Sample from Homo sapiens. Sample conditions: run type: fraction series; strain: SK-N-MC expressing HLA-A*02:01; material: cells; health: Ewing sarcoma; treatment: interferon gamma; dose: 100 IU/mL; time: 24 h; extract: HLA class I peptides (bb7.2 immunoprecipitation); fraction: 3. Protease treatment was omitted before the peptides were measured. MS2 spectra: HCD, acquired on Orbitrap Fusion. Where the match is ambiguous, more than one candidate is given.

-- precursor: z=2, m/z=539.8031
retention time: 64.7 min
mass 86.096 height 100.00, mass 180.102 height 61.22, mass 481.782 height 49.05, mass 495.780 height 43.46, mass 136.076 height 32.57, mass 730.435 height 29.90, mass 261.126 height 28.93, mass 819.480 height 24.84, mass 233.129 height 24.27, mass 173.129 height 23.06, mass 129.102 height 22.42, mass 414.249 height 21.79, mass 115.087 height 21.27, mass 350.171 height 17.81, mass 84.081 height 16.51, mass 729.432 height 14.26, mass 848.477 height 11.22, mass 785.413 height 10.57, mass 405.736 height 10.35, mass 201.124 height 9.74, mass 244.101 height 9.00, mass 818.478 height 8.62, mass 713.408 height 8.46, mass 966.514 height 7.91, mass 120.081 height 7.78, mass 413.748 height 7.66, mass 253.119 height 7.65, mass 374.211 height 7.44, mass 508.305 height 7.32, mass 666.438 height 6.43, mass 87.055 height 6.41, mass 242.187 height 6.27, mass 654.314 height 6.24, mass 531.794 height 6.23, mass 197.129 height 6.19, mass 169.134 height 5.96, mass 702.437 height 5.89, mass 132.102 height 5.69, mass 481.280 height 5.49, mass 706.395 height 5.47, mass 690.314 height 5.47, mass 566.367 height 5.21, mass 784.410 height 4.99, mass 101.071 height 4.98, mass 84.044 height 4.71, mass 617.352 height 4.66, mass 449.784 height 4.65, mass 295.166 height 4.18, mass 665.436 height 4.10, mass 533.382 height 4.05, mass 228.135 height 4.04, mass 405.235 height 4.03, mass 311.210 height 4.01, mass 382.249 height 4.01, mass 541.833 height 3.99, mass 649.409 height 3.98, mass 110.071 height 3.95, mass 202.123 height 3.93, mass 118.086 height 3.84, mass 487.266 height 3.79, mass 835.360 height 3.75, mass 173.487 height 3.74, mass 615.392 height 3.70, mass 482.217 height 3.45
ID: IM(ox)LKLNPYA
Est. probability: 99%
Formula: C50H83N11O13S
Calculated mass: 1077.5893 Da
Precursor mass error: +2.2 ppm
Matched intensity: 36%
Bonds covered: 5 of 8
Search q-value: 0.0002
From protein: Large ribosomal subunit protein uL4 (RPL4, P36578)
Protein's organism: Homo sapiens
Observed mass: 1077.592 Da
Stretches of unproven order: I1-M2, K4-L5, Y8-A9
Peak labels: imm. K-17 = 84.08; imm. L/I = 86.10; imm. N = 87.06; imm. Y = 136.08; b2-64 = 197.13; a2 = 233.13; y2 = 253.12; b2 = 261.13; y3 = 350.17; b3 = 374.21; b7-17^2 = 405.24; b7^2 = 413.75; b5 = 615.39; b6-64 = 665.44; b6 = 729.43; y7 = 818.48